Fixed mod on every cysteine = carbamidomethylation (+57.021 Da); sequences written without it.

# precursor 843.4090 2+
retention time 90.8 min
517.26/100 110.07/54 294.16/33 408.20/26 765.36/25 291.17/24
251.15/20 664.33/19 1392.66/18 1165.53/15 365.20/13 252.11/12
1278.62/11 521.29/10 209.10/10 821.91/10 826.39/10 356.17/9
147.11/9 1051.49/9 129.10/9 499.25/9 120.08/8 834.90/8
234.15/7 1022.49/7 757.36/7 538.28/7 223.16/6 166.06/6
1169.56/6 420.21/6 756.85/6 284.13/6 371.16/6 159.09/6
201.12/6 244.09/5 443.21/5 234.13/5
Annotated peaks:
mz,ion
147.11,y1+
234.15,y2+
291.17,y3+
420.21,y4+
517.26,y5+
664.33,y6+
1051.49,y9+
1165.53,y10+
1278.62,y11+
1392.66,y12+
765.36,y13++
294.16,b2+
408.20,b3+
521.29,b4+
1022.49,b8+
1169.56,b9+
499.25,y5-H2O+
756.85,y13-NH3++
129.10,a1+
834.90,precursor-NH3++
252.11,int HN
284.13,int PEG
365.20,int HNL
371.16,int PEGS
110.07,H immonium
120.08,F immonium
159.09,W immonium
757.36,y13-NH3++ 13C
Likeliest peptide: [+43.0058]-LHNLNSNWFPEGSK (prob. 0.99)
Formula: C75H108N22O23; Bonds covered: 11 of 13; Neutral mass: 1684.803 Da

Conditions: Organism(s): Homo sapiens. Recorded for this sample: material: saliva; clinical group: healthy. The protein sample was treated with trypsin for digestion. Fragmentation was done with HCD.